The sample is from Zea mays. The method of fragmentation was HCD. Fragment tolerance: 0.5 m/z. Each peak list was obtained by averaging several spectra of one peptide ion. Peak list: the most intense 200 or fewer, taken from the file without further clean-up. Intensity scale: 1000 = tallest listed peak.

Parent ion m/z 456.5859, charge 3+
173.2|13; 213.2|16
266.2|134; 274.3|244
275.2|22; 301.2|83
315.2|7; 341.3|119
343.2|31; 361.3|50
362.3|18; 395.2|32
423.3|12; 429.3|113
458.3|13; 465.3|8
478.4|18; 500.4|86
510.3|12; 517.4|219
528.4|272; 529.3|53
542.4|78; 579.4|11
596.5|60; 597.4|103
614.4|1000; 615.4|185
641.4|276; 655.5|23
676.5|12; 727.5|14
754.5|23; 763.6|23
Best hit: VYHQLIPNEVR
Confidence: 99%
PTMs: none
Formula: C62H98N18O17
Calculated mass: 1366.7357 Da
Intensity explained: 75%
Bond coverage: 5 of 10
Labelled peaks:
274.3: y2+
500.4: y4-NH3+ or a4+
517.4: y4+
528.4: b4+
529.3: b4+ M+1
596.5: y5-H2O+
597.4: b10++ or y5-NH3+
614.4: y5+
615.4: y5+ M+1
641.4: b5+
727.5: y6+
754.5: b6+